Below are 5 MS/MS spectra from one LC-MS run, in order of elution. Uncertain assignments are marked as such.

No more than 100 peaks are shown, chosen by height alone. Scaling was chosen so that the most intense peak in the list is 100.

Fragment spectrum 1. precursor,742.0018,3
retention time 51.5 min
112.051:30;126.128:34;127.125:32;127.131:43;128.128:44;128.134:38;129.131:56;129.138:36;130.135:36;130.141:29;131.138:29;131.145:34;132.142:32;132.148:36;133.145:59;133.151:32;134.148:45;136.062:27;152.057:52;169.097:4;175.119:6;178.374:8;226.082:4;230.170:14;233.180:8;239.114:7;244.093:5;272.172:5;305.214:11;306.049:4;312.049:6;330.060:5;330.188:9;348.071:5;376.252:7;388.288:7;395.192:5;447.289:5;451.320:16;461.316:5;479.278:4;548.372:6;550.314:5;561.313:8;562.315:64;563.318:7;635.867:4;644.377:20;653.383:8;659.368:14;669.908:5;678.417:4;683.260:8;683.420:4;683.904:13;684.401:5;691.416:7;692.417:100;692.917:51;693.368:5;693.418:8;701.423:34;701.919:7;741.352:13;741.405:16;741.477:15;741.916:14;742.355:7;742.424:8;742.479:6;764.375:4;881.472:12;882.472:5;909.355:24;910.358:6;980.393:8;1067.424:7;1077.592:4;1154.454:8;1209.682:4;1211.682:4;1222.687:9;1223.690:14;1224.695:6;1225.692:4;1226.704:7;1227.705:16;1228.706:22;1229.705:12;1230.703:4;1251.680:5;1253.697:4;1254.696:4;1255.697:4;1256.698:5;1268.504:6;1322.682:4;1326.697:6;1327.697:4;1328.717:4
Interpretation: [+304.2071]-AADPPAENSSAPEAEQGGAE with a sodium ion in place of a proton (+21.982 Da) (unlocalised)
Assignment confidence: 90%
Source protein: Y-box-binding protein 1 (Ybx1, P62960); Protein positions: 303-322; Measured neutral mass: 2222.984 Da
What each peak is: 126.128 is reporter; 127.125 is reporter; 127.131 is reporter; 128.128 is reporter; 128.134 is reporter; 129.131 is reporter; 129.138 is reporter; 130.135 is reporter; 130.141 is reporter; 131.138 is reporter; 131.145 is reporter; 132.142 is reporter; 132.148 is reporter; 133.145 is reporter; 133.151 is reporter; 134.148 is reporter; 305.214 is tag ion; 376.252 is b1; 447.289 is b2; 562.315 is b3; 563.318 is b3 13C; 659.368 is b4; 683.260 is y7; 909.355 is y9; 910.358 is y9 13C; 980.393 is y10; 1067.424 is y11; 1154.454 is y12; 1268.504 is y13

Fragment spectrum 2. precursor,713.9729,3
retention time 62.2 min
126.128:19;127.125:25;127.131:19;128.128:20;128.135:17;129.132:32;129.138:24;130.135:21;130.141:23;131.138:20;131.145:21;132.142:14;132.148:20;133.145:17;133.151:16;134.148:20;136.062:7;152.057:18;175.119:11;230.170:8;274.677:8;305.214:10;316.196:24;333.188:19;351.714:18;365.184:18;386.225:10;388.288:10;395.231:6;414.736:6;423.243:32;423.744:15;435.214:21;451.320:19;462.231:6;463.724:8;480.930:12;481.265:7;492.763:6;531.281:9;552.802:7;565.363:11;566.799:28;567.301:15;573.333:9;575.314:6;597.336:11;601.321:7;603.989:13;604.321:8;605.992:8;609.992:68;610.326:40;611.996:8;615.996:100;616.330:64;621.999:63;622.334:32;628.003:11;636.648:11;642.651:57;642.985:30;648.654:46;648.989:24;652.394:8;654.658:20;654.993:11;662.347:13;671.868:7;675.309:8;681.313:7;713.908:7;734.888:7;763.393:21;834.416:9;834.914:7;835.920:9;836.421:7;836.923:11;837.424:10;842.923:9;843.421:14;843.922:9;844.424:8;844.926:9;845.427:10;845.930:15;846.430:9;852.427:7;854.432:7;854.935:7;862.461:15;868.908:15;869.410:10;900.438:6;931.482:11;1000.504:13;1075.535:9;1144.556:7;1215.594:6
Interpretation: [+304.2071]-SRT[+79.9663]AS[+79.9663]GSS[+79.9663]VTSLEGTR
Assignment confidence: 70%
Other possibilities: [+304.2071]-S[+79.9663]RTAS[+79.9663]GSS[+79.9663]VTSLEGTR, 15%; [+304.2071]-SRT[+79.9663]AS[+79.9663]GS[+79.9663]SVTSLEGTR, 10%
Source protein: Protein NDRG1 (Ndrg1, Q62433); Protein positions: 326-341; Measured neutral mass: 2138.897 Da
What each peak is under the best match: 126.128 is reporter; 127.125 is reporter; 127.131 is reporter; 128.128 is reporter; 128.135 is reporter; 129.132 is reporter; 129.138 is reporter; 130.135 is reporter; 130.141 is reporter; 131.138 is reporter; 131.145 is reporter; 132.142 is reporter; 132.148 is reporter; 133.145 is reporter; 133.151 is reporter; 134.148 is reporter; 175.119 is y1; 274.677 is b2^2+; 305.214 is tag ion; 316.196 is b3-98^2+; 333.188 is y3; 351.714 is b4-98^2+; 365.184 is b3^2+; 435.214 is b5-98^2+; 462.231 is y4; 463.724 is b6-98^2+; 575.314 is y5; 662.347 is y6; 681.313 is precursor-98^3+; 763.393 is y7; 862.461 is y8; 931.482 is y9-98; 1075.535 is y11-98

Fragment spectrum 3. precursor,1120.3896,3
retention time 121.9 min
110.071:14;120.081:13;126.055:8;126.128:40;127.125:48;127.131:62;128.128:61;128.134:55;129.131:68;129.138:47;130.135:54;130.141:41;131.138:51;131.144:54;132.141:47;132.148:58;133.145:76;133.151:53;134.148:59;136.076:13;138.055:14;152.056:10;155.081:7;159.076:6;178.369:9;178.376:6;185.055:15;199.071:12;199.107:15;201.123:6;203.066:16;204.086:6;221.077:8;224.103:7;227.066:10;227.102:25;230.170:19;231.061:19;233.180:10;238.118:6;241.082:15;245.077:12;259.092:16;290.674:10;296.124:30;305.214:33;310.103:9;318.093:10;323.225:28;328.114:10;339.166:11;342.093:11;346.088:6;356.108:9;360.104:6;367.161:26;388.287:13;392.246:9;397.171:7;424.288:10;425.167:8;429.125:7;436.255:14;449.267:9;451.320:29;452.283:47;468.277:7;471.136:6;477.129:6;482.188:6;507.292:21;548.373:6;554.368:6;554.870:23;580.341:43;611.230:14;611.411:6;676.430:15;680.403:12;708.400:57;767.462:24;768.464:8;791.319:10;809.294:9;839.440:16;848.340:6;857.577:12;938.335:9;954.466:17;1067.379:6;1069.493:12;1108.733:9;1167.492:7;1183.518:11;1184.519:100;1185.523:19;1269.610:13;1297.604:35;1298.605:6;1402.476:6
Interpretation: [+304.2071]-FQQMDDDLPES[+79.9663]APES[+79.9663]EGES[+79.9663]EEEDDS
Assignment confidence: 45%
Other possibilities: [+304.2071]-FQQMDDDLPESAPES[+79.9663]EGES[+79.9663]EEEDDS[+79.9663], 10%; [+304.2071]-FQQMDDDLPES[+79.9663]APESEGES[+79.9663]EEEDDS[+79.9663], 10%; [+304.2071]-FQQMDDDLPES[+79.9663]APES[+79.9663]EGESEEEDDS[+79.9663], 10%
Measured neutral mass: 3358.147 Da
What each peak is under the best match: 120.081 is imm(F); 126.128 is reporter; 127.125 is reporter; 127.131 is reporter; 128.128 is reporter; 128.134 is reporter; 129.131 is reporter; 129.138 is reporter; 130.135 is reporter; 130.141 is reporter; 131.138 is reporter; 131.144 is reporter; 132.141 is reporter; 132.148 is reporter; 133.145 is reporter; 133.151 is reporter; 134.148 is reporter; 203.066 is y2-18; 221.077 is y2; 305.214 is tag ion; 318.093 is y3-18; 342.093 is internal EDD-18; 346.088 is internal DDD; 360.104 is internal EDD; 424.288 is a1; 452.283 is b1; 477.129 is internal MDDD; 580.341 is b2; 680.403 is a3; 708.400 is b3; 839.440 is b4; 954.466 is b5; 1069.493 is b6; 1167.492 is b7-17; 1184.519 is b7; 1185.523 is b7 13C; 1269.610 is a8; 1297.604 is b8; 1298.605 is b8 13C

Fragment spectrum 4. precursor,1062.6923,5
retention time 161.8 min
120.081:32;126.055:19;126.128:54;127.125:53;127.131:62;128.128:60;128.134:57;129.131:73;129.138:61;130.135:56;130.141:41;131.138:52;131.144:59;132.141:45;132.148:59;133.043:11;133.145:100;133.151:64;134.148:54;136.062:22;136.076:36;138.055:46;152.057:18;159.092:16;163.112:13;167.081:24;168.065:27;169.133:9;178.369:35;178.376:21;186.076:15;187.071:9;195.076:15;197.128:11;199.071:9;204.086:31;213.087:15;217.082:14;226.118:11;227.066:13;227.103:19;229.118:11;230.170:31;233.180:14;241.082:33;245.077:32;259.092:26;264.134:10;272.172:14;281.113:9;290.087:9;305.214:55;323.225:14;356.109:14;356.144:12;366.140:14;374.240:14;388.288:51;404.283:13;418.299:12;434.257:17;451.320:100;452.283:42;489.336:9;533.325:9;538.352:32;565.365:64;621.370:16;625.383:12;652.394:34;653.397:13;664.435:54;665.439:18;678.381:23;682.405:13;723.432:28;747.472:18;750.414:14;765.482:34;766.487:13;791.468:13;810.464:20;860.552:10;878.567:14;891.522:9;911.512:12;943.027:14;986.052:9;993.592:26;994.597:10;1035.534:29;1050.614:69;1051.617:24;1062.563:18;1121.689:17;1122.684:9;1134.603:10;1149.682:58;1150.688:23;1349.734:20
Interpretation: [+304.2071]-FIVTLDGVPS[+79.9663]PP[+15.9949]GY[+79.9663]MSDQEEEMC[+57.0215]FEGMK[+304.2071]PVNQTSASNK[+304.2071] as its M+1 isotope
Assignment confidence: 50%
Other possibilities: [+304.2071]-FIVTLDGVPS[+79.9663]PPGYM[+15.9949]S[+79.9663]DQEEEMC[+57.0215]FEGMK[+304.2071]PVNQTSASNK[+304.2071] as its M+1 isotope, 15%; [+304.2071]-FIVTLDGVPS[+79.9663]PPGY[+79.9663]M[+15.9949]SDQEEEMC[+57.0215]FEGMK[+304.2071]PVNQTSASNK[+304.2071] as its M+1 isotope, 5%; [+304.2071]-FIVTLDGVPS[+79.9663]PPGY[+79.9663]MSDQEEEM[+15.9949]C[+57.0215]FEGMK[+304.2071]PVNQTSASNK[+304.2071] as its M+1 isotope, 5%
Measured neutral mass: 5308.425 Da (M+1 peak)
What each peak is under the best match: 120.081 is imm(F); 126.128 is reporter; 127.125 is reporter; 127.131 is reporter; 128.128 is reporter; 128.134 is reporter; 129.131 is reporter; 129.138 is reporter; 130.135 is reporter; 130.141 is reporter; 131.138 is reporter; 131.144 is reporter; 132.141 is reporter; 132.148 is reporter; 133.043 is imm(C(cam)); 133.145 is reporter; 133.151 is reporter; 134.148 is reporter; 136.076 is imm(Y); 305.214 is tag ion; 451.320 is y1; 452.283 is b1; 565.365 is b2; 621.370 is internal GMK[+304.2071]; 652.394 is y3; 653.397 is y3 13C; 664.435 is b3; 665.439 is b3 13C; 723.432 is y4; 747.472 is b4-18; 750.414 is internal EGMK[+304.2071]; 765.482 is b4; 766.487 is b4 13C; 810.464 is y5; 860.552 is b5-18; 878.567 is b5; 891.522 is y11^2+; 911.512 is y6; 993.592 is b6; 994.597 is b6 13C; 1050.614 is b7; 1051.617 is b7 13C; 1121.689 is a8; 1122.684 is a8 13C; 1149.682 is b8; 1150.688 is b8 13C; 1349.734 is y10

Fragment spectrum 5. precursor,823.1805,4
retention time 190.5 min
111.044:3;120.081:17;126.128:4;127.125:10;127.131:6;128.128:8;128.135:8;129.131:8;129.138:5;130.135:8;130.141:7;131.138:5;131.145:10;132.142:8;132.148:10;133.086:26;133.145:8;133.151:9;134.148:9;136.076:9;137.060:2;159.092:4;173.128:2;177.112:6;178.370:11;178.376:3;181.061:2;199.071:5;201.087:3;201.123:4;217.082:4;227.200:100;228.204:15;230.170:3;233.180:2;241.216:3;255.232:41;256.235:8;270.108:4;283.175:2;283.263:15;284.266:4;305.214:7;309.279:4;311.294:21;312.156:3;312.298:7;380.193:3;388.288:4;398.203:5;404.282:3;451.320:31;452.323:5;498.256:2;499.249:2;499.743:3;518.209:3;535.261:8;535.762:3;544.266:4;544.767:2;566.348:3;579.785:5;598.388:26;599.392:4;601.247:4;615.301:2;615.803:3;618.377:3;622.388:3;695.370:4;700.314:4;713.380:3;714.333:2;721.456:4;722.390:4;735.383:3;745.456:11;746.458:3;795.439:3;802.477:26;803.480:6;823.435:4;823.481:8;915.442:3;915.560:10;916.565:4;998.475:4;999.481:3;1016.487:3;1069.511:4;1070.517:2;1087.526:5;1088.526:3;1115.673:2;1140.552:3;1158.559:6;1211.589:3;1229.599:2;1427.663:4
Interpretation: TGPAATTLSDTAAAESLVDSSEVTVIGFFK[+304.2071]
Assignment confidence: 99%
Chemical formula: C139[13C]7H234N32[15N]2O51; Intensity explained: 45%; Source protein: Protein disulfide-isomerase (P4hb, P09103); Protein positions: 135-164; Measured neutral mass: 3288.693 Da; Stretches of unproven order: T1-A5, T7-L8, S9-D10, E15-V23, T24-V25
What each peak is: 120.081 is imm(F); 126.128 is reporter; 127.125 is reporter; 127.131 is reporter; 128.128 is reporter; 128.135 is reporter; 129.131 is reporter; 129.138 is reporter; 130.135 is reporter; 130.141 is reporter; 131.138 is reporter; 131.145 is reporter; 132.142 is reporter; 132.148 is reporter; 133.145 is reporter; 133.151 is reporter; 134.148 is reporter; 305.214 is tag ion; 380.193 is b5-18; 398.203 is b5; 451.320 is y1; 452.323 is y1 13C; 499.249 is b6; 598.388 is y2; 599.392 is y2 13C; 695.370 is b8-18; 713.380 is b8; 745.456 is y3; 746.458 is y3 13C; 802.477 is y4; 803.480 is y4 13C; 915.442 is b10; 915.560 is y5; 916.565 is y5 13C; 998.475 is b11-18; 999.481 is b11-18 13C; 1016.487 is b11; 1069.511 is b12-18; 1070.517 is b12-18 13C; 1087.526 is b12; 1088.526 is b12 13C; 1115.673 is y7; 1140.552 is b13-18; 1158.559 is b13; 1211.589 is b14-18; 1229.599 is b14; 1427.663 is b16-18

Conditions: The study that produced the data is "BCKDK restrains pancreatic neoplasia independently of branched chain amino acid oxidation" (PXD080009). Sample source (organism): Mus musculus. The sample: material: pancreas tissue; extract: phosphopeptide enrichment (Fe-NTA). Digestion enzyme: trypsin. Which instrument and fragmentation? Orbitrap Fusion Lumos and HCD.